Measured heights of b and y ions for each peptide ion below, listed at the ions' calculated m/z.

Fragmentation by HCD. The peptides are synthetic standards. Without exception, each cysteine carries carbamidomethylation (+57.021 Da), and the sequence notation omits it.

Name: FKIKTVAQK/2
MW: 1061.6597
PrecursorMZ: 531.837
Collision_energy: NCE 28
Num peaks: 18
147.113 22 y1
275.171 7 y2
276.171 54 b2
346.208 12 y3
389.255 25 b3
394.255 5 y7^2+
394.755 2 b7^2+
445.277 7 y4
458.303 32 y8^2+
517.350 5 b4
546.325 28 y5
618.397 2 b5
674.420 50 y6
717.466 6 b6
787.504 100 y7
788.503 46 b7
915.599 3 y8
916.561 21 b8

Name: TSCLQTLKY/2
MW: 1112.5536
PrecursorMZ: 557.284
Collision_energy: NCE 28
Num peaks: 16
182.081 100 y1
189.087 51 b2
310.176 51 y2
349.118 15 b3
423.260 11 y3
462.202 9 b4
463.244 22 y7^2+
506.760 8 y8^2+
524.308 28 y4
590.260 8 b5
652.366 30 y5
691.308 7 b6
765.451 37 y6
804.392 8 b7
925.481 60 y7
1012.513 16 y8

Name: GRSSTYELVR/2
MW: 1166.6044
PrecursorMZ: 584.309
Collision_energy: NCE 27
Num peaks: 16
175.119 100 y1
214.130 31 b2
274.187 7 y2
301.162 8 b3
387.271 50 y3
391.177 8 b7^2+
447.719 12 b8^2+
516.314 11 y4
652.305 8 b6
679.377 20 y5
780.425 21 y6
781.348 84 b7
867.457 24 y7
894.432 58 b8
954.489 86 y8
993.500 86 b9

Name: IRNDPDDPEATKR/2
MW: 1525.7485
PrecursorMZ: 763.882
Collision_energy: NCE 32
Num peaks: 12
175.119 21 y1
270.192 2 b2
475.299 10 y4
499.262 71 b4
701.394 100 y6
711.342 19 b6
816.421 17 y7
826.369 79 b7
1028.501 40 y9
1052.464 2 b9
1257.571 5 y11
1352.644 7 b12

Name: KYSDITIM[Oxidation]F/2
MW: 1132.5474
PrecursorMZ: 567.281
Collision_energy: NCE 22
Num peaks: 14
166.086 36 y1
292.166 2 b2
313.122 88 y2
379.198 2 b3
411.224 10 b7^2+
426.206 11 y3
484.742 52 b8^2+
494.225 3 b4
527.253 15 y4
607.309 28 b5
640.337 2 y5
708.356 23 b6
821.440 100 b7
968.476 46 b8

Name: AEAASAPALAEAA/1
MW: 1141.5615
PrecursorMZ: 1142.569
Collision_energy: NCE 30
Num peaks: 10
161.092 6 y2
201.087 9 b2
272.124 27 b3
343.161 24 b4
430.193 24 b5
501.230 32 b6
642.346 100 y7
669.320 15 b8
713.383 9 y8
782.404 26 b9

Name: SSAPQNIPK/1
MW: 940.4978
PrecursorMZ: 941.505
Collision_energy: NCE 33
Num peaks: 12
147.113 5 y1
244.166 64 y2
246.108 6 b3
343.161 8 b4
357.250 16 y3
471.220 9 b5
471.293 20 y4
585.263 64 b6
599.351 4 y5
696.404 80 y6
698.347 100 b7
767.441 16 y7

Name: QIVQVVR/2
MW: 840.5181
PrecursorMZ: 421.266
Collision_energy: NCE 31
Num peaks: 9
175.119 21 y1
242.150 11 b2
274.187 16 y2
300.695 3 y5^2+
341.218 3 b3
373.256 33 y3
501.314 57 y4
600.383 100 y5
713.467 7 y6

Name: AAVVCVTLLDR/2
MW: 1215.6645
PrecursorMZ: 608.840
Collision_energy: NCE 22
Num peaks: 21
143.081 8 b2
175.119 4 y1
242.150 52 b3
290.146 12 y2
341.218 29 b4
403.230 14 y3
438.734 10 y7^2+
488.268 41 y8^2+
501.249 14 b5
516.314 15 y4
537.802 38 y9^2+
573.321 6 y10^2+
600.317 15 b6
617.362 41 y5
701.365 6 b7
716.430 31 y6
814.449 4 b8
876.461 100 y7
927.533 5 b9
975.529 63 y8
1074.598 8 y9

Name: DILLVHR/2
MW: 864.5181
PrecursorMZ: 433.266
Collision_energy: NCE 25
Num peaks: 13
175.119 13 y1
229.118 60 b2
262.669 4 y4^2+
312.178 22 y2
319.211 65 y5^2+
342.202 39 b3
375.753 7 y6^2+
411.246 65 y3
455.286 10 b4
524.330 88 y4
554.355 2 b5
637.414 100 y5
691.414 2 b6

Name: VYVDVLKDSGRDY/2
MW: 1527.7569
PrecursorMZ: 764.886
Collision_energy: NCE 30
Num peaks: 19
263.139 100 b2
362.207 15 b3
420.696 5 y7^2+
477.234 67 b4
526.772 23 y9^2+
576.303 19 b5
584.286 28 y10^2+
597.263 49 y5
616.835 7 b11^2+
633.820 66 y11^2+
674.349 14 b12^2+
712.290 64 y6
715.352 39 y12^2+
840.385 74 y7
932.509 12 b8
953.469 75 y8
1052.537 25 y9
1167.564 51 y10
1266.632 35 y11